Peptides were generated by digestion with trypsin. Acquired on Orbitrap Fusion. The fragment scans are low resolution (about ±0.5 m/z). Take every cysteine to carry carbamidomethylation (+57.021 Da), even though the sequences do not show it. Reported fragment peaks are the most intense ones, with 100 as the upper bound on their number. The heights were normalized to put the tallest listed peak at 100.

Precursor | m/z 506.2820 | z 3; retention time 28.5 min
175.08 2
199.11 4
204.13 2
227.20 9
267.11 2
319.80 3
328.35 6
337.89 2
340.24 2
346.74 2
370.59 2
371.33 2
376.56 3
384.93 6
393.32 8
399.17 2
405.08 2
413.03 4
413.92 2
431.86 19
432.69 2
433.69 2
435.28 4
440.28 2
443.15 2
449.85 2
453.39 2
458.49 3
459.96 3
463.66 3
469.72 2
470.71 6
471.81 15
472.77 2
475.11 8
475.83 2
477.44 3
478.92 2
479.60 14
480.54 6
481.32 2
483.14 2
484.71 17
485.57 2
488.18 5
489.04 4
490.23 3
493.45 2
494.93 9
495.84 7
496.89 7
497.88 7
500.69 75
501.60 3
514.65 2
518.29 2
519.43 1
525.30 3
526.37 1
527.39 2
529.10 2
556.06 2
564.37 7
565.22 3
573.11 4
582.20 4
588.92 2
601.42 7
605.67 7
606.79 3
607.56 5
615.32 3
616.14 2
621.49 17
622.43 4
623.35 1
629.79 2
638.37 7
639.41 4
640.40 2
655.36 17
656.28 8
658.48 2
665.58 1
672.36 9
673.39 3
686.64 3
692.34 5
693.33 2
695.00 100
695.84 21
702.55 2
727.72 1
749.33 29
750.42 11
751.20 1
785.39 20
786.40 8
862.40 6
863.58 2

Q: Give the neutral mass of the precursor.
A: Neutral mass = 3 × (m/z − 1.00728) = 1515.824 Da.

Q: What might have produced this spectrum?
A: KFIEHIGQEFLR
Confidence in the match: 0.99

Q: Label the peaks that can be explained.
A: 695.00 y11^2, 749.33 y6, 431.86 y7^2, 621.49 y10^2, 655.36 b5, 750.42 y6 iso1, 672.36 b11^2, 656.28 b5 iso1, 564.37 y4, 862.40 y7, 692.34 y5, 435.28 y3, 565.22 y4 iso1, 863.58 y7 iso1, 693.33 y5 iso1

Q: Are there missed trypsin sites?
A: Number missed: 1, directly after K1.

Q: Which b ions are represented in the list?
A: b5 and b11.

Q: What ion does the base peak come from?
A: The annotation at m/z 695.00 is y11^2, which stands for the last 11 residues (FIEHIGQEFLR), charge 2+.